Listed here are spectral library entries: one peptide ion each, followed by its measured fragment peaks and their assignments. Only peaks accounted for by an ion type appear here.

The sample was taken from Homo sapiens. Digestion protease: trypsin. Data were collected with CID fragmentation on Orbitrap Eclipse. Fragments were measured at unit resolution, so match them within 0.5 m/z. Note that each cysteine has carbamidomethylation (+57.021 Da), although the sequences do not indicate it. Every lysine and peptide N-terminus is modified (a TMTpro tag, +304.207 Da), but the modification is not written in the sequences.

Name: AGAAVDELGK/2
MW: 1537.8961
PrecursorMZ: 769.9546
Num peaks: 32
376.22 27 b1
451.28 20 y1
476.24 5 a3
504.31 32 b3
508.31 66 y2
509.34 7 y2 13C
575.32 45 b4
576.37 8 b4 13C
621.40 39 y3
674.38 49 b5
675.39 7 b5 13C
732.42 14 y4-H2O
750.45 92 y4
751.53 17 y4 13C
760.95 21 precursor-H2O²⁺
789.41 100 b6
790.42 23 b6 13C
865.50 65 y5
866.52 11 y5 13C
918.46 52 b7
919.44 8 b7 13C
964.50 37 y6
965.53 9 y6 13C
1031.54 51 b8
1032.60 13 b8 13C
1035.52 36 y7
1036.59 9 y7 13C
1088.47 22 b9
1089.48 8 b9 13C
1106.59 18 y8
1163.55 62 y9
1164.55 15 y9 13C
Match probability: 0.99